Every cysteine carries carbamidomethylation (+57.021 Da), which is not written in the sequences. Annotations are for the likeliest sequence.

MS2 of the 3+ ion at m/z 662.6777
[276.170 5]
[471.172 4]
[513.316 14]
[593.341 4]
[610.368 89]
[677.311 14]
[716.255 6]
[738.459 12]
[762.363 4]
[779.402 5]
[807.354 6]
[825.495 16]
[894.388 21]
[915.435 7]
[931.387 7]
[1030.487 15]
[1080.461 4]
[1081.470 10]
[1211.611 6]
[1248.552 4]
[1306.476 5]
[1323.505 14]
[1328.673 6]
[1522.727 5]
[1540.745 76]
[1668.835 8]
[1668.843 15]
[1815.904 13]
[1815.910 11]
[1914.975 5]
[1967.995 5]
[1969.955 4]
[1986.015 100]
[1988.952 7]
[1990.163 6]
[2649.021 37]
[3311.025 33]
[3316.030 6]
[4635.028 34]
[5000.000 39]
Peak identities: {"y4": 513.316, "y5": 610.368, "y6": 738.459, "y7": 825.495, "y11": 1328.673, "y13": 1540.745, "y14": 1668.835, "y15": 1815.904, "y16": 1914.975, "b9": 1030.487, "b11": 1248.552, "y5-NH3": 593.341, "y13-H2O": 1522.727, "y13-NH3++": 762.363, "precursor": 1986.015, "int. PDEE": 471.172, "int. PDEENM": 716.255}
Interpretation: AVFKPDEENMSKPPLQR (confidence 0.99)
Chemical formula: C87H140N24O27S
Mass error: +3.6 ppm
Matched intensity: 56%
Backbone bonds with an ion: 10 of 16
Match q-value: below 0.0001
Neutral mass: 1985.011 Da

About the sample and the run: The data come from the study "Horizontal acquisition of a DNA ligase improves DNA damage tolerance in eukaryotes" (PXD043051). The material is from Adineta vaga. Sample details: material: whole animal soluble protein extract. Enzyme: trypsin. Instrument of acquisition: timsTOF Pro.